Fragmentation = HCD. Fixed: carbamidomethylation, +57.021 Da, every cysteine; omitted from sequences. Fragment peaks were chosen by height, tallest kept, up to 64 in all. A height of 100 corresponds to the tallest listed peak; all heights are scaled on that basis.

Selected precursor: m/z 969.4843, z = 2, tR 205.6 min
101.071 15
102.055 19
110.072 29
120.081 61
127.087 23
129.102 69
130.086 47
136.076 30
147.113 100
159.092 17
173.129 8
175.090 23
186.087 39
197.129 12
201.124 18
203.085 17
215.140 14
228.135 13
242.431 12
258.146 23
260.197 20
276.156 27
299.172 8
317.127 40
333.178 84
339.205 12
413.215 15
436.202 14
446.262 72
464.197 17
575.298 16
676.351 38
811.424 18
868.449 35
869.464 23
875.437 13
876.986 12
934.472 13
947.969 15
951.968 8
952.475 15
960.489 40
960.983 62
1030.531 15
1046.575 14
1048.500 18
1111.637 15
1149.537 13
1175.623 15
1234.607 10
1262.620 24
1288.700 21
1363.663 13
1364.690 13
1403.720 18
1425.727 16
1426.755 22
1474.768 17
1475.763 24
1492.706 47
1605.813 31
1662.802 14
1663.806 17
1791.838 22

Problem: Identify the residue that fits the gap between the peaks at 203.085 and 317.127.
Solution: Difference 114.042, in line with asparagine (N) (residue mass 114.043).

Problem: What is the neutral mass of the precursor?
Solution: 1936.954 Da, i.e. (m/z − 1.00728) × 2.

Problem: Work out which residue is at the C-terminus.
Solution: K, lysine.

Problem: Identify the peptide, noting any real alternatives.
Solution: AMNFADIERTITELGEK 99%

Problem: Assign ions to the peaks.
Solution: 147.11 (y1) | 333.18 (y3) | 446.26 (y4) | 129.10 (y1-H2O) | 960.98 (precursor-NH3++) | 120.08 (imm(F)) | 130.09 (y1-NH3) | 1492.71 (b13) | 960.49 (precursor-H2O++) | 317.13 (b3) | 676.35 (y6) | 868.45 (y15++) | 1605.81 (b14) | 276.16 (y2) | 1475.76 (y13 isotope) | 1262.62 (b11) | 175.09 (a2) | 258.15 (y2-H2O) | 1791.84 (b16) | 1288.70 (y11) | 102.06 (imm(E)) | 1403.72 (y12) | 811.42 (y14++) | 1048.50 (b9) | 1474.77 (y13) | 1663.81 (b15 isotope) | 464.20 (b4) | 203.09 (b2) | 575.30 (y5) | 1175.62 (y10) | 215.14 (int TI) | 436.20 (a4) | 1662.80 (b15) | 1046.58 (y9) | 1149.54 (b10) | 1363.66 (b12) | 197.13 (int TI-H2O)

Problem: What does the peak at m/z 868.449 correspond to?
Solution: Peak at m/z 868.449, assigned y15++: the last 15 residues (NFADIERTITELGEK), charge 2+.

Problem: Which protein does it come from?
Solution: Dihydrolipoyllysine-residue succinyltransferase component of 2-oxoglutarate dehydrogenase complex, mitochondrial (DLST, P36957), residues 337 to 353.

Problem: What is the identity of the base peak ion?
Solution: m/z 147.113: y1, the last residue (K), charge 1+.

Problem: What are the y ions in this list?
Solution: y1, y2, y3, y4, y5, y6, y9, y10, y11, y12, y13, y14 and y15.